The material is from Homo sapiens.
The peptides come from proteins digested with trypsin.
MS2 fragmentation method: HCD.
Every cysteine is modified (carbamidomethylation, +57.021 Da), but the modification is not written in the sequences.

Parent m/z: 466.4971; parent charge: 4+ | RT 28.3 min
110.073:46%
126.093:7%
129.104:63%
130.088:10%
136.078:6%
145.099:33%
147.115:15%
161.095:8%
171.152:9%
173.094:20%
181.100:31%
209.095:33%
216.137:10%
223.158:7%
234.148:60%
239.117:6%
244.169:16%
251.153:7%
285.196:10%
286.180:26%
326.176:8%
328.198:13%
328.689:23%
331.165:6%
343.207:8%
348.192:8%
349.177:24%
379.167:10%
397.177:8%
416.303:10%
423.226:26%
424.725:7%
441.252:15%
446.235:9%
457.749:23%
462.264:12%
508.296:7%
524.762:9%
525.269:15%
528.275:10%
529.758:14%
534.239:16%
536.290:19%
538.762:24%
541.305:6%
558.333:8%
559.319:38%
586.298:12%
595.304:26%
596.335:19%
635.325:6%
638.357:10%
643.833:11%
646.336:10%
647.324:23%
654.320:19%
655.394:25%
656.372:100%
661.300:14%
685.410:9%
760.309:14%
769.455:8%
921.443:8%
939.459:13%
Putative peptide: EPSTKEPSTHIPPLDSK [0.90]
Mods: none
Theoretical neutral mass: 1861.9422 Da
Mass error: +9.2 ppm
Precursor neutral mass: 1861.959 Da
Fragment matches:
mz,ion
147.115,y1+
234.148,y2+
349.177,y3+
462.264,y4+
559.319,y5+
656.372,y6+
328.689,y6++
769.455,y7+
596.335,y11++
129.104,y1-H2O+
130.088,y1-NH3+
216.137,y2-H2O+
331.165,y3-H2O+
541.305,y5-H2O+
638.357,y6-H2O+
209.095,b2-H2O+
397.177,b4-H2O+
525.269,b5-H2O+
654.320,b6-H2O+
939.459,b9-H2O+
538.762,b10-H2O++
595.304,b11-H2O++
643.833,b12-H2O++
223.158,int HI-CO
239.117,int TH
251.153,int HI
326.176,int PLD
536.290,int PSTHI
110.073,immonium H